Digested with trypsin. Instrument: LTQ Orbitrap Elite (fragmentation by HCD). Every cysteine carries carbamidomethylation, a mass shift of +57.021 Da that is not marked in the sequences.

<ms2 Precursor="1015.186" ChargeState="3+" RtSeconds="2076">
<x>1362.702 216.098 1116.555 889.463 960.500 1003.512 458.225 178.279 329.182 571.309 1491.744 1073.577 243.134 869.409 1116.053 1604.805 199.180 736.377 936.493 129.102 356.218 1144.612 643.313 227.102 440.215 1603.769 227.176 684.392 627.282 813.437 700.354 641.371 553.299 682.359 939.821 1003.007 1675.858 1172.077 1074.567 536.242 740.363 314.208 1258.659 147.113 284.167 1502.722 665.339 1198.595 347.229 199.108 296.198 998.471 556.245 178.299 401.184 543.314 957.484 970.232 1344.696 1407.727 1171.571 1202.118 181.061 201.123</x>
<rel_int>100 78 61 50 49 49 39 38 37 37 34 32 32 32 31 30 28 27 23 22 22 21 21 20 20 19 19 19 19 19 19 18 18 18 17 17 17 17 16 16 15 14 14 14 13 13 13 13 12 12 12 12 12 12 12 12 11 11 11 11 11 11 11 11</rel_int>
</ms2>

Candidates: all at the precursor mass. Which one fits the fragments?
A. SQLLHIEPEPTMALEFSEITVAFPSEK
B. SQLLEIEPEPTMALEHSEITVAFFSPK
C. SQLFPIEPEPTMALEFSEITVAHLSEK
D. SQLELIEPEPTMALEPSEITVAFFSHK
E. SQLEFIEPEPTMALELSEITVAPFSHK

Option: D; peptide: SQLELIEPEPTMALEPSEITVAFFSHK.

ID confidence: confident
Peaks accounted for: 147.113 is y1; 665.339 is y5; 736.377 is y6; 936.493 is y8; 1362.702 is y12; 1491.744 is y13; 1675.858 is y15; 1003.007 is y18++; 1116.053 is y20++; 216.098 is b2; 329.182 is b3; 458.225 is b4; 571.309 is b5; 684.392 is b6; 813.437 is b7; 129.102 is y1-H2O; 1344.696 is y12-H2O; 1171.571 is y21-H2O++; 440.215 is b4-H2O; 553.299 is b5-H2O; 543.314 is a5; 199.108 is int PT; 199.180 is int LI-CO; 201.123 is int TV; 227.102 is int EP; 227.176 is int LI; 243.134 is int LE; 296.198 is int ITV-H2O; 314.208 is int ITV; 356.218 is int LEL; 401.184 is int PTMA; 556.245 is int PEPTM; 627.282 is int PEPTMA; 643.313 is int PTMALE; 1116.555 is y20++ isotope; 1172.077 is y21-H2O++ isotope